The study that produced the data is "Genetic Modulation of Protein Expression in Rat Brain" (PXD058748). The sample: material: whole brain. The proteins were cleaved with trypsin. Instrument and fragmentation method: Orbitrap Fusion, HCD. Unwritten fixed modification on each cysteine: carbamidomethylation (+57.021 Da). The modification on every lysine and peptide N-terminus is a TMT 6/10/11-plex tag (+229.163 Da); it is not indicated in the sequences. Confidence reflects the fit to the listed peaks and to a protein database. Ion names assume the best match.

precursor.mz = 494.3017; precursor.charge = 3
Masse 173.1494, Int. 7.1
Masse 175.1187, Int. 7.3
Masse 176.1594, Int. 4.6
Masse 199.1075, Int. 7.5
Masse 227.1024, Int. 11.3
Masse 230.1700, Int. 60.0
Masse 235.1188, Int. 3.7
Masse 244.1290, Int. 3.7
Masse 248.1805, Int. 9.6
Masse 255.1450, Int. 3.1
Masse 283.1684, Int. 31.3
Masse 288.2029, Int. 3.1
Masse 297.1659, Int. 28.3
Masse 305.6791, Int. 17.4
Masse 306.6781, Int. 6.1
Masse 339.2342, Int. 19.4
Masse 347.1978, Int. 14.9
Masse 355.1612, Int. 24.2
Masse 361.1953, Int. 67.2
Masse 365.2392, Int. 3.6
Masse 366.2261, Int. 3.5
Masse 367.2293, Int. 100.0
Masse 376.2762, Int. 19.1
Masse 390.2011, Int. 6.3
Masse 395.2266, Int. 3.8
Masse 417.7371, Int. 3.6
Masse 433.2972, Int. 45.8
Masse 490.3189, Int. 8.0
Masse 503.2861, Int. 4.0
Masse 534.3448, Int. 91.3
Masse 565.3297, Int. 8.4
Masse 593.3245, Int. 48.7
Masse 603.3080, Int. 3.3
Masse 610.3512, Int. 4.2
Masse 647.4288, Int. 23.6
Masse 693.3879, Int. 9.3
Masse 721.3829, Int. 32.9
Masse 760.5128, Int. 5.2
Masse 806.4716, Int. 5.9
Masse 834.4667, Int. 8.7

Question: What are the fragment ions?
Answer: 376.2762 y1; 534.3448 y3; 647.4288 y4; 760.5128 y5; 367.2293 b1; 721.3829 b4; 361.1953 b4^2; 834.4667 b5; 417.7371 b5^2; 339.2342 a1; 693.3879 a4; 806.4716 a5; 355.1612 int. PQE; 230.1700 intact tag

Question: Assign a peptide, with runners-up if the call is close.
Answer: HPQELLASK (95%)

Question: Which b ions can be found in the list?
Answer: b1, b4 and b5.